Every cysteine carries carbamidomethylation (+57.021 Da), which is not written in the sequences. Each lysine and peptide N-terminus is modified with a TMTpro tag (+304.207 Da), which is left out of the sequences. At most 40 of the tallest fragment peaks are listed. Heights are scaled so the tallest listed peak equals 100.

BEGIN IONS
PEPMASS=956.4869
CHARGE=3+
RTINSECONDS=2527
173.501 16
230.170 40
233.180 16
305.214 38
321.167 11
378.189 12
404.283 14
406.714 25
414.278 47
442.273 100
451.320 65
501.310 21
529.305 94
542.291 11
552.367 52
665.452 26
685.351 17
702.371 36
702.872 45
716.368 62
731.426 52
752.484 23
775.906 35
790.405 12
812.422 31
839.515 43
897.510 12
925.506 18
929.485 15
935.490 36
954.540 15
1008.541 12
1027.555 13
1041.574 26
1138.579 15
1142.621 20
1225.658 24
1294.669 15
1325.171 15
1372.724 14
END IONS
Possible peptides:
* HSPGEITGPGGHFM[Oxidation]TSDSSLTK (confident)
Mods: oxidation on M14 | Molecular formula: C111[13C]14H197N29[15N]4O41S | Calculated monoisotopic mass: 2866.4417 Da | Matched intensity: 67% | Bonds covered: 15 of 21 | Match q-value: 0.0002
Identified fragments: 442.273 (b_1), 529.305 (b_2), 451.320 (y_1), 716.368 (b_12^2+), 552.367 (y_2), 414.278 (a_1), 839.515 (y_5), 305.214 (whole tag), 812.422 (b_5), 1041.574 (y_7), 665.452 (y_3), 406.714 (b_5^2+), 1225.658 (y_9-64), 752.484 (y_4), 501.310 (a_2), 1142.621 (y_8), 925.506 (b_6), 954.540 (y_6), 1294.669 (b_11), 1372.724 (y_10-64), 897.510 (a_6), 1008.541 (b_7-18), 542.291 (b_8^2+)

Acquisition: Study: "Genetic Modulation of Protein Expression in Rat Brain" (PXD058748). Biological source: Rattus norvegicus. Sample details: material: whole brain. Proteins were digested with trypsin. Tandem mass spectra were obtained on Orbitrap Fusion by means of HCD fragmentation.